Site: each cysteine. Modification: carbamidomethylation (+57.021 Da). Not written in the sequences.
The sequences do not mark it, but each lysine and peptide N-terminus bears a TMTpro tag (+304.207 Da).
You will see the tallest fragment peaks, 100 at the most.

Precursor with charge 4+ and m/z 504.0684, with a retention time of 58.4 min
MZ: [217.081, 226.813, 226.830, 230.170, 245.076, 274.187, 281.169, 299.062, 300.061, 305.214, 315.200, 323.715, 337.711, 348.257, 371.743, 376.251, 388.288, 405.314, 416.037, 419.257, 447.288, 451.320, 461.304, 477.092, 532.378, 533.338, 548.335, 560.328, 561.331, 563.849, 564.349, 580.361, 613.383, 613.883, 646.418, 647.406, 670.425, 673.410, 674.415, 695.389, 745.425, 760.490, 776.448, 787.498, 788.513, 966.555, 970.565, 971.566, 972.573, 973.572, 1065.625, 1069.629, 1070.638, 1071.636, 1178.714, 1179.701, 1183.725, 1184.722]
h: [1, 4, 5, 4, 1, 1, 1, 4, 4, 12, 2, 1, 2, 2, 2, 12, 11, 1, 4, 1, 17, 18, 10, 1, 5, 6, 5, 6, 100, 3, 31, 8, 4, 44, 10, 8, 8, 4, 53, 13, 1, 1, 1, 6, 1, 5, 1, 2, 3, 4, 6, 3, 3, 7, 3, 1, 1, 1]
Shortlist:
#1 AANIIVKDEK - 99%
Modified residues: only the fixed ones
Chemical formula: C72[13C]21H160N16[15N]6O25
Theoretical neutral mass: 2012.2452 Da
Share of listed intensity explained: 75%
Order taken from the database: none
Peak labels: 451.320 y1, 580.361 y2, 695.389 y3, 564.349 y4 2+, 613.883 y5 2+, 670.425 y6 2+, 376.251 b1, 447.288 b2, 561.331 b3, 674.415 b4, 787.498 b5, 348.257 a1, 533.338 a3, 646.418 a4, 217.081 internal DE-CO, 245.076 internal DE, 532.378 internal VK, 548.335 internal KD, 647.406 internal VKD, 760.490 internal IVKD, 776.448 internal VKDE, 305.214 whole tag

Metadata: The digesting enzyme was trypsin. The experiment used Orbitrap Fusion Lumos as its mass spectrometer.